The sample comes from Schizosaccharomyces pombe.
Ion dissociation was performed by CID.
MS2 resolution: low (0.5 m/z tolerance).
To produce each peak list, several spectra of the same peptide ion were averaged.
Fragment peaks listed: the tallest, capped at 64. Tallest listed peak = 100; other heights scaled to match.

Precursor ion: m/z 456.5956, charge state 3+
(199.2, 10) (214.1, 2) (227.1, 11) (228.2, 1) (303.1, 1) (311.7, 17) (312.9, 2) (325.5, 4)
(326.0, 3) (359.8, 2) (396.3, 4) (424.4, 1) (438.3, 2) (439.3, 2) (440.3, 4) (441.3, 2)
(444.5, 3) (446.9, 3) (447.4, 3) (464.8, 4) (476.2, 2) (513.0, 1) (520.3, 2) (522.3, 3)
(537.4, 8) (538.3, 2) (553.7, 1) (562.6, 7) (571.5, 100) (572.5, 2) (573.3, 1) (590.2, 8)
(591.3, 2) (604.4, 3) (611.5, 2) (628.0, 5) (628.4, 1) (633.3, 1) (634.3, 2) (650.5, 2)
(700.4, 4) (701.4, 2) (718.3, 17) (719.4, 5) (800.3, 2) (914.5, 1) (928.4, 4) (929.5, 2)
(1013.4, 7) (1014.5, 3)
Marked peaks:
- 199.2: a2+
- 227.1: b2+
- 440.3: b4+
- 447.4: b8-H2O++
- 464.8: y7++
- 571.5: y9++
- 604.4: y4+
- 611.5: b10++
- 628.0: y10++
- 800.3: y6+
- 928.4: y7+
- 929.5: y7+ iso1
Proposed peptide: ILNVQVPFYFK
Estimated confidence: confident
PTMs: none
Molecular formula: C69H102N14O15
Matched intensity: 53%
Backbone bonds with an ion: 6 of 10